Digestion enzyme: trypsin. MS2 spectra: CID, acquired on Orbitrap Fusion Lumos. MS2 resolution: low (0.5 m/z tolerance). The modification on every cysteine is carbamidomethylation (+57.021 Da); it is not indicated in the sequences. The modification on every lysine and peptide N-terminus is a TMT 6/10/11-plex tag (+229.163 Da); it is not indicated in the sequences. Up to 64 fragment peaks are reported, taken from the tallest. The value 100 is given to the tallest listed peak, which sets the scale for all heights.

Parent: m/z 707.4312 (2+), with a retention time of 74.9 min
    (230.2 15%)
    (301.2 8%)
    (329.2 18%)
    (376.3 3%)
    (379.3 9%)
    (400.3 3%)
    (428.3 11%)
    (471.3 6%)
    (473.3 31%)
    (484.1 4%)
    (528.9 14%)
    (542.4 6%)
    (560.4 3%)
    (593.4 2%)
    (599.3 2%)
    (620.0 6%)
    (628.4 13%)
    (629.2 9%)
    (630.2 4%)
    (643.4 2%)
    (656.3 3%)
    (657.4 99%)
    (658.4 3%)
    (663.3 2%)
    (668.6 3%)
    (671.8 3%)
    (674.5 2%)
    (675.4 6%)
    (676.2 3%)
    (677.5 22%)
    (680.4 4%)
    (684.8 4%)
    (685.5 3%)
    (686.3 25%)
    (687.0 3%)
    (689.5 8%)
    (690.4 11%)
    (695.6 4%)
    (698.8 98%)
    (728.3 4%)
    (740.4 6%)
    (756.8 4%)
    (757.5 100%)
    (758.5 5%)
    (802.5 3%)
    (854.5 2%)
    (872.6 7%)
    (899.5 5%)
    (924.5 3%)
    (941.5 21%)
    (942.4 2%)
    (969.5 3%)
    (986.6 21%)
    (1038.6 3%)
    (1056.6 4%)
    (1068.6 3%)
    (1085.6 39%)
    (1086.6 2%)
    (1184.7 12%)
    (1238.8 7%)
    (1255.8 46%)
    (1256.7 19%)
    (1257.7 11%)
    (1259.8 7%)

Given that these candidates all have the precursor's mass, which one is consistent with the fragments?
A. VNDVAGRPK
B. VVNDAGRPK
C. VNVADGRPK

B fits best.

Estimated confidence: 0.99
Ions assigned: 757.5 (y5), 657.4 (b4), 698.8 (prec-18^2), 1085.6 (y8), 473.3 (y2), 686.3 (y4), 941.5 (b7), 986.6 (y7), 329.2 (b1), 428.3 (b2), 379.3 (y5^2), 301.2 (a1), 872.6 (y6), 542.4 (b3), 740.4 (y5-17), 758.5 (y5 M+1), 728.3 (b5), 969.5 (y7-17), 1038.6 (b8), 924.5 (b7-17), 1068.6 (y8-17), 658.4 (b4 M+1), 376.3 (y1), 400.3 (a2), 854.5 (y6-18), 942.4 (b7 M+1), 1086.6 (y8 M+1)